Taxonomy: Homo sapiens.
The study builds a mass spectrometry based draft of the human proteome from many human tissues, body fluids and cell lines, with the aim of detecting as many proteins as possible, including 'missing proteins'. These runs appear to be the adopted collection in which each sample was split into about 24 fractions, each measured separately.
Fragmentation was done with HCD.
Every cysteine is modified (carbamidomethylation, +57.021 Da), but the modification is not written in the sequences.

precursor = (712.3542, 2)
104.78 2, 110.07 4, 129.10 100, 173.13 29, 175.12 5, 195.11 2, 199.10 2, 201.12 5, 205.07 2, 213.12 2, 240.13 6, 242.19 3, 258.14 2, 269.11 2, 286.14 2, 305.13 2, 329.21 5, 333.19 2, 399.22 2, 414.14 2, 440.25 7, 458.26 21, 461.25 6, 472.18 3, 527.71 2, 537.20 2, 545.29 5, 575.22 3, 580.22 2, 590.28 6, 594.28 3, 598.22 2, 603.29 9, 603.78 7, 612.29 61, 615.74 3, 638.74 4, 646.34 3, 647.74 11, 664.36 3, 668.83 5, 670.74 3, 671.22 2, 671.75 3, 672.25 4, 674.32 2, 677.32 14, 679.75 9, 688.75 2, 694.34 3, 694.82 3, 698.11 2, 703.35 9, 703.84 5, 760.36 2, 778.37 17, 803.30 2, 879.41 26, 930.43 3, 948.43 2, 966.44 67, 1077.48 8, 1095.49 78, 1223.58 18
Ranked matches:
1) SLKESTTSEQSAR (confident, 99%)
PTMs: none
Molecular formula: C56H98N18O25
Precursor mass error: -0.8 ppm
Share of listed intensity explained: 69%
Backbone bonds with an ion: 11 of 12
Protein's organism: Homo sapiens
Order not shown by the fragments: S11-A12
Fragment matches: 173.13 = a2, 175.12 = y1, 201.12 = b2, 240.13 = internal KE-H2O, 242.19 = internal LK, 258.14 = internal KE, 329.21 = b3, 333.19 = y3, 440.25 = b4-H2O, 458.26 = b4, 461.25 = y4, 545.29 = b5, 590.28 = y5, 603.29 = y11-H2O++, 603.78 = y11-NH3++, 612.29 = y11++, 646.34 = b6, 668.83 = y12++, 677.32 = y6, 703.35 = prec-H2O++, 703.84 = prec-NH3++, 760.36 = y7-H2O, 778.37 = y7, 879.41 = y8, 948.43 = y9-H2O, 966.44 = y9, 1077.48 = y10-H2O, 1095.49 = y10, 1223.58 = y11